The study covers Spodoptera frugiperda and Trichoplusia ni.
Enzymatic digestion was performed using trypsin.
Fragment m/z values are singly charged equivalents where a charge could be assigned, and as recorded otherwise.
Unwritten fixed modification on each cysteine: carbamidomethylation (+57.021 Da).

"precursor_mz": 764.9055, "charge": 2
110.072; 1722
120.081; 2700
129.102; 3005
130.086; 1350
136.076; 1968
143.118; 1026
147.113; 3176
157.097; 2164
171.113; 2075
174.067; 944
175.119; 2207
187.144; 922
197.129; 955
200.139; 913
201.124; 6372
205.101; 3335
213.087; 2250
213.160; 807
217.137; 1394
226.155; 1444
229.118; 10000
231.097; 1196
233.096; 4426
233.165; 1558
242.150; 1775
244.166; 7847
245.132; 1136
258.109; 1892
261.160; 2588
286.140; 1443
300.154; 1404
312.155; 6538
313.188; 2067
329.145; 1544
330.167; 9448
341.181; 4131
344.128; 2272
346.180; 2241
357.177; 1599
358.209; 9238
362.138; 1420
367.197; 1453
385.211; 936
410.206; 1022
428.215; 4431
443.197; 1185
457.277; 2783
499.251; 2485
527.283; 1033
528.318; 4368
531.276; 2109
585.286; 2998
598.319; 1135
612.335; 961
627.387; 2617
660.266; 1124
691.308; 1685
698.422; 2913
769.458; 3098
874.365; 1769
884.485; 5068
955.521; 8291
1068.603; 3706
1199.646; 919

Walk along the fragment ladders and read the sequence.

A neutral mass of 1527.796 Da follows from the precursor at m/z 764.9055 with charge 2+.

Stepping through the y ions from the C-terminus, beginning from water plus a proton (19.018):
y1 147.113: +128.095 = K
y2 244.166: +97.053 = P
y3 358.209: +114.043 = N
y4 457.277: +99.068 = V
y5 528.318: +71.041 = A
y6 627.387: +99.069 = V
y7 698.422: +71.035 = A
y8 769.458: +71.036 = A
y9 884.485: +115.027 = D
y10 955.521: +71.036 = A
y11 1068.603: +113.082 = L/I
y12 1199.646: +131.043 = M
The last y ion falls 329.16 short of MH+, which corresponds to an unassigned stretch

b ions, from the N-terminus, starting at a proton (1.007):
b2 229.118: +228.111 = a gap (could be D + L/I, or E + V, or M + P, in either order)
b3 330.167: +101.049 = T

That gives [228.111 Da]TMLADAAVAVNPK; these steps do not settle the rest. L = Leu or Ile.

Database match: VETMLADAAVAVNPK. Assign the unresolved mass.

VE weighs 228.111, for the gap of 228.111.
Whole peptide: calculated 1527.797 Da, measured 1527.796.

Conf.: confident
Peak assignments: [(229.12, "b_2"), (330.17, "b_3"), (358.21, "y_3"), (955.52, "y_10"), (244.17, "y_2"), (312.16, "b_3-H2O"), (201.12, "a_2"), (884.49, "y_9"), (233.10, "int. TM"), (528.32, "y_5"), (341.18, "y_3-NH3"), (1068.60, "y_11"), (205.10, "int. TM-CO"), (147.11, "y_1"), (769.46, "y_8"), (129.10, "y_1-H2O"), (698.42, "y_7"), (457.28, "y_4"), (627.39, "y_6"), (344.13, "int. ETM-H2O"), (213.09, "int. ET-H2O"), (346.18, "int. TML"), (171.11, "int. AV"), (313.19, "int. AAVA"), (258.11, "int. ADA"), (242.15, "int. AAV"), (357.18, "int. DAAV"), (329.15, "int. ADAA"), (226.16, "y_2-H2O"), (362.14, "int. ETM"), (300.15, "int. LAD"), (217.14, "int. ML-CO"), (130.09, "y_1-NH3"), (231.10, "int. ET"), (443.20, "b_4-H2O"), (245.13, "int. ML"), (143.12, "int. AV-CO"), (1199.65, "y_12")]